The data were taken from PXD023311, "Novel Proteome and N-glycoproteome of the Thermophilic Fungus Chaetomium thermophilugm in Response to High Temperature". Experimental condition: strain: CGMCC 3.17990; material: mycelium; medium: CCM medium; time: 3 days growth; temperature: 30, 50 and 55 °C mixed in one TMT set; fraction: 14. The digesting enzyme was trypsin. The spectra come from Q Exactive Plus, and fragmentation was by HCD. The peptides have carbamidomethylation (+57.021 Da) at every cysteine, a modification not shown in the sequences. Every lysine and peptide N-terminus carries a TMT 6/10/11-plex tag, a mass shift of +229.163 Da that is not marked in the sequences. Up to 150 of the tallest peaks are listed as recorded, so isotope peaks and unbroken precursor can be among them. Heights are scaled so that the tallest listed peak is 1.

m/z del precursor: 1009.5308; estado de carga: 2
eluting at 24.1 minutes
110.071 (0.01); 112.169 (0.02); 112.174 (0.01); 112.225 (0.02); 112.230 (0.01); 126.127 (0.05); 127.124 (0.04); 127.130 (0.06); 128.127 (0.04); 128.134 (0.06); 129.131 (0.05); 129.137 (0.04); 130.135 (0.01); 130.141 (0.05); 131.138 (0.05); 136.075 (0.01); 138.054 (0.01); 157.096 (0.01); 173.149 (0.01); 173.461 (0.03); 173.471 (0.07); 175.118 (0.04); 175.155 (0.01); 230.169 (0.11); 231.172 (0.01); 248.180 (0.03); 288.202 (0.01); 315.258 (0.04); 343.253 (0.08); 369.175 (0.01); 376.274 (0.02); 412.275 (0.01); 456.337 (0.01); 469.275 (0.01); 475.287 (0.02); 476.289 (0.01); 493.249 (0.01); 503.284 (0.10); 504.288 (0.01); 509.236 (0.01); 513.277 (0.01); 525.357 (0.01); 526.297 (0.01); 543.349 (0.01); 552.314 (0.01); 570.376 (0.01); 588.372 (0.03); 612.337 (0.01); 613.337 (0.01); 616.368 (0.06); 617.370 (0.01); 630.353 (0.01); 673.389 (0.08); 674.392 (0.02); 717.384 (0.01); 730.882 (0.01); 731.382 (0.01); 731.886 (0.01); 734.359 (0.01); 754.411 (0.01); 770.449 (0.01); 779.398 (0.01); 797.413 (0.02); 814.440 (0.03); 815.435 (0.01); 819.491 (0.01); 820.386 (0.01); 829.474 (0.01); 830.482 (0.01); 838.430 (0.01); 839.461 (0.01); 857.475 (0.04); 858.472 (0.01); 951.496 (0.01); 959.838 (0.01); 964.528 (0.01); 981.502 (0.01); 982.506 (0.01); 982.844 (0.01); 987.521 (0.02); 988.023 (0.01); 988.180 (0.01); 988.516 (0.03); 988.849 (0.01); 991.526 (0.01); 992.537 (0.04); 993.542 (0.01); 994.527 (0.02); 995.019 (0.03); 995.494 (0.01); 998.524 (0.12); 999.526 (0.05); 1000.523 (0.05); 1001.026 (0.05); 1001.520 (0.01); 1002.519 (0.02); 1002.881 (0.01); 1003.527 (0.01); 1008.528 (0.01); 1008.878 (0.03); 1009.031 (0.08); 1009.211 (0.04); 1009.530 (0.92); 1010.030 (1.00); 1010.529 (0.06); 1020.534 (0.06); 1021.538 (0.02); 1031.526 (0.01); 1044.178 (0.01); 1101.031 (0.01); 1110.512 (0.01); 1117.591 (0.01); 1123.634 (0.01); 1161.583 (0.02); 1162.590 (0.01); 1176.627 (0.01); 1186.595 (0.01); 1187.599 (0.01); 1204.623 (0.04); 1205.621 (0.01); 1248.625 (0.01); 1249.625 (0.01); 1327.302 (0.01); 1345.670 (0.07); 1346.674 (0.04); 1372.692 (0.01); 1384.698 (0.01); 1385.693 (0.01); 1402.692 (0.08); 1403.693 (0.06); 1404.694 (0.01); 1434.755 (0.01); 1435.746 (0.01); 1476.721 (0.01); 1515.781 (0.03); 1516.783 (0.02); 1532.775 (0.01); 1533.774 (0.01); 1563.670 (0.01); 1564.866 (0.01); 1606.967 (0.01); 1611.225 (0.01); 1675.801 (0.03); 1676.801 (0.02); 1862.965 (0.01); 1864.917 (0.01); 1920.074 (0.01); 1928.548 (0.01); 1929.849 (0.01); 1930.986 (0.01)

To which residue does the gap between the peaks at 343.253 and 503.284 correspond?
Observed difference: 160.031. Matching residue: cysteine (C) with carbamidomethylation. Residue mass: 160.031.

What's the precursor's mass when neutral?
2017.047 Da. Working: subtract the proton mass 1.00728 from the m/z, then multiply by 2.

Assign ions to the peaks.
1010.030 precursor^2 M+1 | 1009.530 precursor^2 | 998.524 y10 | 230.169 intact tag | 503.284 b2 | 1402.692 y14 | 343.253 b1 | 673.389 b4 | 1345.670 y13 | 1020.534 b7 | 1403.693 y14 M+1 | 1010.529 precursor^2 M+2 | 128.134 reporter | 127.130 reporter | 616.368 b3 | 126.127 reporter | 130.141 reporter | 1001.026 precursor-18^2 M+1 | 129.131 reporter | 1000.523 precursor-18^2 | 999.526 y10 M+1 | 131.138 reporter | 127.124 reporter | 128.127 reporter | 129.137 reporter | 1346.674 y13 M+1 | 175.118 y1 | 315.258 a1 | 857.475 b6 | 1204.623 b9 | 992.537 a7 | 1675.801 y16 | 588.372 a3 | 1515.781 y15 | 814.440 y8 | 1021.538 b7 M+1 | 475.287 a2 | 1161.583 y11 | 1516.783 y15 M+1 | 1002.519 b7-18 | 1676.801 y16 M+1 | 674.392 b4 M+1 | 797.413 y8-17 | 136.075 immonium Y | 504.288 b2 M+1 | 1205.621 b9 M+1 | 526.297 y5-17 | 858.472 b6 M+1 | 981.502 y10-17 | 617.370 b3 M+1 | 993.542 a7 M+1 | 1248.625 y12 | 1249.625 y12 M+1 | 982.506 y10-17 M+1 | 1003.527 b7-18 M+1 | 1533.774 b13 M+1 | 1001.520 precursor-18^2 M+2 | 469.275 y4-17 | 288.202 y2 | 770.449 b5 | 1162.590 y11 M+1 | 1186.595 b9-18 | 839.461 b6-18 | 1187.599 b9-18 M+1 | 369.175 internal PSPS | 717.384 y7 | 829.474 a6 | 1384.698 y14-18 | 630.353 y6 | 613.337 y6-17 | 130.135 reporter | 1532.775 b13 | 1385.693 y14-18 M+1 | 476.289 a2 M+1 | 830.482 a6 M+1 | 1117.591 b8 | 1404.694 y14 M+2 | 1176.627 a9 | 231.172 intact tag M+1 | 612.337 y6-18

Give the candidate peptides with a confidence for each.
LCLGPSYPSPSSGPTLR - 99%

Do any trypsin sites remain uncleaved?
No, none.

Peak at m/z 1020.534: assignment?
The peak at m/z 1020.534 is b7: the first 7 residues (LCLGPSY), charge 1+.